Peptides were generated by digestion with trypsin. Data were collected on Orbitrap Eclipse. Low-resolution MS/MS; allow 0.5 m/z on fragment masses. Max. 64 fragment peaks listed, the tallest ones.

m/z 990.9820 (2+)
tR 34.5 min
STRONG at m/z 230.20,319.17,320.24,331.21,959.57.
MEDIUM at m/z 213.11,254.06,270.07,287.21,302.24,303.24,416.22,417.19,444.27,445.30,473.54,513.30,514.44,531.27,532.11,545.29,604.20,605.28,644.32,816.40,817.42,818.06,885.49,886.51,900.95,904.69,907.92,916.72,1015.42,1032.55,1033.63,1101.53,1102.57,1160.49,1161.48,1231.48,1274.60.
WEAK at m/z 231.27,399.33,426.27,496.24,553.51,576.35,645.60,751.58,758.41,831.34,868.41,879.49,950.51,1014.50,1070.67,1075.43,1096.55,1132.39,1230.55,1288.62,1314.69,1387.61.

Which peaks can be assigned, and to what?
303.24 [a1], 319.17 [y3], 331.21 [b1], 416.22 [a2 or y4-H2O], 426.27 [b2-H2O], 444.27 [b2], 513.30 [y5-H2O], 531.27 [y5], 532.11 [y5 iso1], 576.35 [a3], 604.20 [b3], 605.28 [b3 iso1], 644.32 [y6], 868.41 [y8-NH3], 885.49 [y8], 886.51 [y8 iso1], 1014.50 [y9], 1096.55 [b7], 1101.53 [y10], 1230.55 [y11]

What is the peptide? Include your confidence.
(+229.16)-TLC(+57.02)M(+15.99)ESEQILPDGSR (prob. 99%)

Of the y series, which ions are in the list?
y3, y5, y6, y8, y9, y10 and y11.